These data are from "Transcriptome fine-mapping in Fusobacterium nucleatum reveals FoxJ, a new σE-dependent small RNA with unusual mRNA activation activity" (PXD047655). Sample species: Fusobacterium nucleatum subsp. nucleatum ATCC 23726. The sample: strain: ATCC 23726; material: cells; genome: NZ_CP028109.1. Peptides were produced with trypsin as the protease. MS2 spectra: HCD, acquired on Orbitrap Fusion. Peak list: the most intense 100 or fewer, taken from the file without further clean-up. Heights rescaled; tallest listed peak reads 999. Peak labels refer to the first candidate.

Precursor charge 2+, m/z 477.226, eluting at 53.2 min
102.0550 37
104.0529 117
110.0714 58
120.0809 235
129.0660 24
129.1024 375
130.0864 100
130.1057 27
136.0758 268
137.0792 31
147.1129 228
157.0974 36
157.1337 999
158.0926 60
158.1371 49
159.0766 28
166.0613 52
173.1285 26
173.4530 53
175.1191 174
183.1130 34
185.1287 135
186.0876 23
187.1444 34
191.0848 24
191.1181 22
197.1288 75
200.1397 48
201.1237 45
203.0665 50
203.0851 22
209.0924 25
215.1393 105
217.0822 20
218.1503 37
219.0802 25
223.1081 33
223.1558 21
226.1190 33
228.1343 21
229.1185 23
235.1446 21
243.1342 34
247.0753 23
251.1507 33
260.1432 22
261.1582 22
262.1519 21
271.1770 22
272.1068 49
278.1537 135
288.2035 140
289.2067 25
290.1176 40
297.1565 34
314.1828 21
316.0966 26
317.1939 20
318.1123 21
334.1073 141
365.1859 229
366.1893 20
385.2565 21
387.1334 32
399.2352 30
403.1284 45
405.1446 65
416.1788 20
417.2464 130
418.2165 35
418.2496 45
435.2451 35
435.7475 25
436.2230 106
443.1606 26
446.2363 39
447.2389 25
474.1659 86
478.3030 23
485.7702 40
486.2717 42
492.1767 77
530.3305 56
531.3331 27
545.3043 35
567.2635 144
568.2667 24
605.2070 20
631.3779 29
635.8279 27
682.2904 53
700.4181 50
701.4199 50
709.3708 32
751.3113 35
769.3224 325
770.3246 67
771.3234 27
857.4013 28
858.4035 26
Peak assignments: immonium M 104.0529, y1-H2O 129.1024, y1-NH3 130.0864, y1-H2O 13C 130.1057, y1 147.1129, a2 157.1337, a2 13C 158.1371, b2 185.1287, y2-H2O 260.1432, internal MAS-H2O 272.1068, y2 278.1537, internal MAS 290.1176, internal SDM-H2O 316.0966, internal DMA 318.1123, internal SDM 334.1073, y3 365.1859, y3 13C 366.1893, internal SDMA 405.1446, y4-H2O 418.2165, y4 436.2230, y5 567.2635, y5 13C 568.2667, y6 682.2904, y7-H2O 751.3113, y7 769.3224, y7 13C 770.3246, y7 13C2 771.3234
Peptide: AISDMASMK 99%
Modifications: none
Formula: C38H68N10O14S2
Explained intensity: 52%
Cleavages seen: 7 of 8
Source protein: ABC transporter, substrate-binding protein, family 5 (oppA, D5RFD6)
Species: Fusobacterium nucleatum
Measured neutral mass: 952.437 Da